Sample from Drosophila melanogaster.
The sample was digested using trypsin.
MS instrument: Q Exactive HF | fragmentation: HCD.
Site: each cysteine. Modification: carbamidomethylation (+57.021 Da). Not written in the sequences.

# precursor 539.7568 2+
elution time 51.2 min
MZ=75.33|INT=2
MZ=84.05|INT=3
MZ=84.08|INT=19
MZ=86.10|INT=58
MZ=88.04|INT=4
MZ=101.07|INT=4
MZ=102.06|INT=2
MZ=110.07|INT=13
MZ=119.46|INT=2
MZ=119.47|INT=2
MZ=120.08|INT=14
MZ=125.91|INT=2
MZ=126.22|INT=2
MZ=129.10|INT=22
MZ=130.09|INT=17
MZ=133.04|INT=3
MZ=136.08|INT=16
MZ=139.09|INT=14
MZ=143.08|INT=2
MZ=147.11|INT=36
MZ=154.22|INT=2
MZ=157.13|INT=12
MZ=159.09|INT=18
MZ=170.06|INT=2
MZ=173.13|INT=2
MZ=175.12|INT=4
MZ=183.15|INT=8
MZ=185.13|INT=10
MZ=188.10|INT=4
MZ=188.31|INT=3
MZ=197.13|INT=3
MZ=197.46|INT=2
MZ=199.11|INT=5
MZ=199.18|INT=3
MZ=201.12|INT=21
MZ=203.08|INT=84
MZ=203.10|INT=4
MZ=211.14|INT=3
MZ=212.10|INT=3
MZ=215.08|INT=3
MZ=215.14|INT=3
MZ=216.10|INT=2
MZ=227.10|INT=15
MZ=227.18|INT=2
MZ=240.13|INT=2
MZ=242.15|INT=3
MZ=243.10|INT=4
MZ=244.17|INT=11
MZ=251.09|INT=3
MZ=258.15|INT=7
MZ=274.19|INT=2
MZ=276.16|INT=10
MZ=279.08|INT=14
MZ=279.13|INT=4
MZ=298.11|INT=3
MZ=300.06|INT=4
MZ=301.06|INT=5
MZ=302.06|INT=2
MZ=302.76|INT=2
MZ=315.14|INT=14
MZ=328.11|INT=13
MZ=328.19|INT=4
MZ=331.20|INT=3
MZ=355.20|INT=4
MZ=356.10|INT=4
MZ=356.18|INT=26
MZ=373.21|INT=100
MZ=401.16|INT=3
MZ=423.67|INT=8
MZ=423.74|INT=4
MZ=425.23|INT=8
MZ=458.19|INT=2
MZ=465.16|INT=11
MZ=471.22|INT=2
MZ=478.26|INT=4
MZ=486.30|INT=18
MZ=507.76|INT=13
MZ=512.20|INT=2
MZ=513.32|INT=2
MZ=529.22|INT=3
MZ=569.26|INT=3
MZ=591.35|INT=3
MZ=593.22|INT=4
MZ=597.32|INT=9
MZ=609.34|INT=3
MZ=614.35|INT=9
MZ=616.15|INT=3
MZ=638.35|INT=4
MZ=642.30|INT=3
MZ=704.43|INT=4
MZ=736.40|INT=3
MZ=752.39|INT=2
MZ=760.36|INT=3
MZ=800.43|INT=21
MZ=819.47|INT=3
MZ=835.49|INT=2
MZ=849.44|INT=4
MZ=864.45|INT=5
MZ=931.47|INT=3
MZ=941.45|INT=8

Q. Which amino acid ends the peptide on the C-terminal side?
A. K (lysine).

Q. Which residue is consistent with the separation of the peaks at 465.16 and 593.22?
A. Here the gap is 128.06, a match for glutamine (Q) with its residue mass of 128.06.

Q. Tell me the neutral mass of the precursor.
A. That works out to 1077.499 Da: (m/z − 1.00728) × 2.

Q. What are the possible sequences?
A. M(ox)MWQIPEK (confidence 95%) / MM(ox)WQIPEK (confidence 5%)

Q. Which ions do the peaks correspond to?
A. {"84.05": "imm E-H2O", "84.08": "imm K-NH3", "86.10": "imm L/I", "101.07": "imm Q", "102.06": "imm E", "129.10": "y1-H2O", "130.09": "y1-NH3", "147.11": "y1", "159.09": "imm W", "183.15": "IP-CO internal", "199.11": "PE-CO internal", "211.14": "IP internal", "215.08": "b2-CH4SO", "227.10": "PE internal", "242.15": "QI internal", "251.09": "a2", "258.15": "y2-H2O", "276.16": "y2", "279.08": "b2", "315.14": "WQ internal", "355.20": "y3-H2O", "356.18": "y3-NH3", "373.21": "y3", "401.16": "b3-CH4SO", "465.16": "b3", "486.30": "y4", "507.76": "parent-CH4SO^2+", "529.22": "b4-CH4SO", "593.22": "b4", "597.32": "y5-NH3", "614.35": "y5", "800.43": "y6", "931.47": "y7"}

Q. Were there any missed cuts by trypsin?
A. No.

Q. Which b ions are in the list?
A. b2, b3 and b4.

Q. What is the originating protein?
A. Fatty acid synthase (FASN1, B7Z001), residues 1661 to 1668; the same sequence is also encoded elsewhere (other genes: 1).